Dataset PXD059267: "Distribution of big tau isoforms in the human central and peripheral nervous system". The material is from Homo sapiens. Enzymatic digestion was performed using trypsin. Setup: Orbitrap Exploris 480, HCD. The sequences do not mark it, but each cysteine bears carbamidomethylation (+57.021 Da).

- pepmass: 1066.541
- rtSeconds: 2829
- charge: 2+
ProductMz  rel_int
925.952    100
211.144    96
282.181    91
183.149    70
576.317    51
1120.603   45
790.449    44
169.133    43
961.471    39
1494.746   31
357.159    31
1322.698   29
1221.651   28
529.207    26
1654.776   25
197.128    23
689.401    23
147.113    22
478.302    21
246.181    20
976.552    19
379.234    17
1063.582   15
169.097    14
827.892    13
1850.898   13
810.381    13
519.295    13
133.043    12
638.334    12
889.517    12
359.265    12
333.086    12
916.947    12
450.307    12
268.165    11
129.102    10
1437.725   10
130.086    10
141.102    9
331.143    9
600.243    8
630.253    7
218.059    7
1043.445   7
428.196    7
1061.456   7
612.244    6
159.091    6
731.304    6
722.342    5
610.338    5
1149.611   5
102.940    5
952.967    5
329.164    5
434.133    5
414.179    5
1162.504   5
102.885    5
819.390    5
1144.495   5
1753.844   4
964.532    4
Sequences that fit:
1. PLAPVCGDTTGSSVTLGCLVK 99%
Molecular formula: C90H154N24O31S2
Theoretical neutral mass: 2131.0653 Da
Bond coverage: 19 of 20
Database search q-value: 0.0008
Peptide ends: one end was not made by the enzyme
Interpreted peaks: 129.10 (y1-H2O), 130.09 (y1-NH3), 133.04 (imm. C(cam)), 141.10 (internal-AP-CO), 147.11 (y1), 169.10 (internal-AP), 169.13 (internal-PV-CO), 183.15 (a2), 197.13 (internal-PV), 211.14 (b2), 218.06 (internal-CG), 246.18 (y2), 268.17 (internal-APV), 282.18 (b3), 331.14 (internal-LGC), 333.09 (internal-CGD), 357.16 (internal-PVC), 359.27 (y3), 379.23 (b4), 414.18 (internal-PVCG), 428.20 (internal-APVC), 434.13 (internal-CGDT), 450.31 (a5), 478.30 (b5), 519.30 (y4), 529.21 (internal-PVCGD), 576.32 (y5), 610.34 (a6), 630.25 (internal-PVCGDT), 638.33 (b6), 689.40 (y6), 790.45 (y7), 810.38 (b8), 827.89 (y16^2), 889.52 (y8), 916.95 (y18-H2O^2), 925.95 (y18^2), 961.47 (y19^2), 976.55 (y9), 1063.58 (y10), 1120.60 (y11), 1221.65 (y12), 1322.70 (y13), 1437.73 (y14), 1494.75 (y15), 1654.78 (y16), 1753.84 (y17), 1850.90 (y18)